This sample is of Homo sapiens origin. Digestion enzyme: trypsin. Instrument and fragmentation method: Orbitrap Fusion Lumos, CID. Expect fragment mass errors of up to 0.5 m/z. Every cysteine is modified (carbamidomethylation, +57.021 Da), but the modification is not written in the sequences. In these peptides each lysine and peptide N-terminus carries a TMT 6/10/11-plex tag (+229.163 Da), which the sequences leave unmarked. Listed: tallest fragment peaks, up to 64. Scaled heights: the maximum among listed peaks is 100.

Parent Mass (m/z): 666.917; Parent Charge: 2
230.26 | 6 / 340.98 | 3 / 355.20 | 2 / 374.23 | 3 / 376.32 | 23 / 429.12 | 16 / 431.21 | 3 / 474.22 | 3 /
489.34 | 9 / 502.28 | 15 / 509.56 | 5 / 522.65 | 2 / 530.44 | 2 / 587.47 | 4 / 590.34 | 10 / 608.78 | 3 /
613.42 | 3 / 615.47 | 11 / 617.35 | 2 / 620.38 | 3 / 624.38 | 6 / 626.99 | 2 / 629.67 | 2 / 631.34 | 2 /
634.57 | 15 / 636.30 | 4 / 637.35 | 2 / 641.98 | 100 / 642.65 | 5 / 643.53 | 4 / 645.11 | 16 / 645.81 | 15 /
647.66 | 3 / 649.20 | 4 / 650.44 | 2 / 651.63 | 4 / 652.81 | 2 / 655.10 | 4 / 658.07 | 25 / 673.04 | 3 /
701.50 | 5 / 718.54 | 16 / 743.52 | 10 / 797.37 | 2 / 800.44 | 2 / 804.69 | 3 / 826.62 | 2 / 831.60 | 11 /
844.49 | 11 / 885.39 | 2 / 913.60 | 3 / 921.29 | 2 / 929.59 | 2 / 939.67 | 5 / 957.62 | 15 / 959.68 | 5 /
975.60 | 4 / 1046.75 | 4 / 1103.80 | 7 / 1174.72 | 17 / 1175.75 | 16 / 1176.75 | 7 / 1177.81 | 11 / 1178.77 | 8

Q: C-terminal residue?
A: K (lysine).

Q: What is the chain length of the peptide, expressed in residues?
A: Length: 9 residues.

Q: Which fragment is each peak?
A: y1 +K = 376.32, y2 +I = 489.34, y3 +T = 590.34, y4 +Q = 718.54, y5 +I = 831.60, y7 +GA = 959.68, y8 +S = 1046.75, b2 +GS = 374.23, b3 +G = 431.21, b4 +A = 502.28, b5 +I = 615.47, b6 +Q = 743.52, b7 +T = 844.49, b8 +I = 957.62, y4-17 = 701.50, b8-18 = 939.67, a5 = 587.47, a8 = 929.59, precursor-18^2+ = 658.07

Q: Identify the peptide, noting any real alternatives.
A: GSGAIQTIK
Chance of being right: 0.99

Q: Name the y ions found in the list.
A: y1, y2, y3, y4, y5, y7 and y8.

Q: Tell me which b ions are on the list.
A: b2, b3, b4, b5, b6, b7 and b8.

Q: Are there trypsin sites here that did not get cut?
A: None were missed.

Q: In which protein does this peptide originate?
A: Cyclin-dependent kinase inhibitor 3 (CDKN3, Q16667), residues 176 to 184.